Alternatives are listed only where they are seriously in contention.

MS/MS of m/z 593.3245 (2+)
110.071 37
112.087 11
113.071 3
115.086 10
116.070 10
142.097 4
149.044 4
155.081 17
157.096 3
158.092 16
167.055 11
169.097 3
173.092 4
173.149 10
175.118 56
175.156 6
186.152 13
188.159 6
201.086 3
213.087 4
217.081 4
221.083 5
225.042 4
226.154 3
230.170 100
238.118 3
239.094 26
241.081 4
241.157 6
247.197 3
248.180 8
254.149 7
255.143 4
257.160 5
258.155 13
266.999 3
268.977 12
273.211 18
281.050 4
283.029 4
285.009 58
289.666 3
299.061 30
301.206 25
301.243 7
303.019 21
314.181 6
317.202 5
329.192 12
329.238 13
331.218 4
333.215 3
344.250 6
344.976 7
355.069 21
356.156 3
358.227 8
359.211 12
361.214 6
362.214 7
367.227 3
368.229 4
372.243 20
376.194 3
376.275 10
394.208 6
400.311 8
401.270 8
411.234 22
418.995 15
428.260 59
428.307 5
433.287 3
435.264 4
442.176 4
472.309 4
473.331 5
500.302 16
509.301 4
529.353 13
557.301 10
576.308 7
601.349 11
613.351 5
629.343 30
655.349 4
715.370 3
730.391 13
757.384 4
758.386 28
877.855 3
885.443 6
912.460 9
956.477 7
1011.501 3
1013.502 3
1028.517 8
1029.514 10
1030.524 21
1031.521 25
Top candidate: [TMT6plex]-AGAAEEPGVR [confident]
Calculated monoisotopic mass: 1184.6352 Da; Precursor error: -0.7 ppm; Intensity explained: 41%; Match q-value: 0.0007; Precursor neutral mass: 1184.634 Da
Peak annotations: 112.09 = imm R-NH3 | 158.09 = y1-NH3 | 175.12 = y1 | 230.17 = cleaved tag | 254.15 = PGV internal | 257.16 = y2-NH3 | 273.21 = a1 | 301.21 = b1 | 314.18 = y3-NH3 | 358.23 = b2 | 401.27 = a3 | 411.23 = y4-NH3 | 428.26 = y4 | 472.31 = a4 | 500.30 = b4 | 557.30 = y5 | 601.35 = a5 | 629.34 = b5 | 730.39 = a6 | 757.38 = y7 | 758.39 = b6 | 885.44 = y9 | 912.46 = b8

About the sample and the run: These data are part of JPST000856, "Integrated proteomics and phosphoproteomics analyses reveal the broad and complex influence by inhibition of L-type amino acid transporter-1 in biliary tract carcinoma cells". Sampled organism(s): Homo sapiens. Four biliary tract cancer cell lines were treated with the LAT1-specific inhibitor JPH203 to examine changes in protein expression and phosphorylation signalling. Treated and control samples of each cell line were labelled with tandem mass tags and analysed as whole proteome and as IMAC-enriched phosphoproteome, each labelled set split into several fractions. Sample conditions: strain: HuCCT1; material: biliary tract cancer cells; extract: whole proteome. The digesting enzyme was trypsin. MS instrument: Q Exactive.